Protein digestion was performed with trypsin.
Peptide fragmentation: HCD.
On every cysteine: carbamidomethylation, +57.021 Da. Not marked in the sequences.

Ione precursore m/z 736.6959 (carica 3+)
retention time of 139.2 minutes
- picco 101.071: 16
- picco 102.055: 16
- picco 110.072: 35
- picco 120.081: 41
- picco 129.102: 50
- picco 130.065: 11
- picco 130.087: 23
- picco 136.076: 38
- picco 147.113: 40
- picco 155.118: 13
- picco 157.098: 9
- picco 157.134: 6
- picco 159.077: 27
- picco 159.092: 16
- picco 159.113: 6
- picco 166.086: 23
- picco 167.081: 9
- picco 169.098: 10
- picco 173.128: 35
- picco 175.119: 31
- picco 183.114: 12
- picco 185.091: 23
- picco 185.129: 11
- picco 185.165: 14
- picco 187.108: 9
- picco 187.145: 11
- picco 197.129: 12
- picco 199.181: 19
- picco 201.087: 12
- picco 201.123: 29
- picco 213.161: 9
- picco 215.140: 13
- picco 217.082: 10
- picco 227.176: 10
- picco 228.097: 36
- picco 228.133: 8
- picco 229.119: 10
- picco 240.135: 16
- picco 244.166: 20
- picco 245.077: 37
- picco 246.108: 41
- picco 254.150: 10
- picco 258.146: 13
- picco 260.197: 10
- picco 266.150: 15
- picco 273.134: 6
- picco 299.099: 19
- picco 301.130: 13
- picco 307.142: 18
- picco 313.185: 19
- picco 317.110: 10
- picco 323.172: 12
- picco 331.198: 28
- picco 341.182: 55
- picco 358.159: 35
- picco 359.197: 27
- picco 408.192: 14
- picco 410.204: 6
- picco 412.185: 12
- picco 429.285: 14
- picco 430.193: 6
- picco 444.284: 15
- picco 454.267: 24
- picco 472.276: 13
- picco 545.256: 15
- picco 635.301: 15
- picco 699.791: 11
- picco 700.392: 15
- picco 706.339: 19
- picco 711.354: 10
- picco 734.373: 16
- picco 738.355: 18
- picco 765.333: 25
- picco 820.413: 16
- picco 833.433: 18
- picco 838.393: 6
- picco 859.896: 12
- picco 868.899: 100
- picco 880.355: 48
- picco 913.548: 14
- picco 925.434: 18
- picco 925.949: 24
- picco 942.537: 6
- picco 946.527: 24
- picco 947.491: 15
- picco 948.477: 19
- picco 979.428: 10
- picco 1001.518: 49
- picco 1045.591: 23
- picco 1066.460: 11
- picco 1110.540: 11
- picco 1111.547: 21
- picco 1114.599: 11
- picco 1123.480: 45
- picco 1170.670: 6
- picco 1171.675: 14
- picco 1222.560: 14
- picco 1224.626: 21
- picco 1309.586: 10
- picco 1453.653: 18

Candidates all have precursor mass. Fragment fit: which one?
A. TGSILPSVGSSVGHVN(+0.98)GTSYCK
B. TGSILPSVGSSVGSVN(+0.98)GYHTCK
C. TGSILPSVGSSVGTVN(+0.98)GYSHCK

B, that is, TGSILPSVGSSVGSVN(+0.98)GYHTCK.

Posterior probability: 0.99
Peak identities: y17^2 868.899, b4-18 341.182, y1-18 129.102, y7 880.355, y10 1123.480, b3 246.108, y1 147.113, imm Y 136.076, b3-18 228.097, imm H 110.072, a4 331.198, b2 159.077, b4 359.197, y6 765.333, b5-18 454.267, y1-17 130.087, y2 307.142, y14 1453.653, y18^2 925.434, int GSI-18 240.135, y4 545.256, a5 444.284, y3 408.192, y11 1222.560, int GSI 258.146, b5 472.276, y17-18^2 859.896, y9 1066.460, y12 1309.586, y8 979.428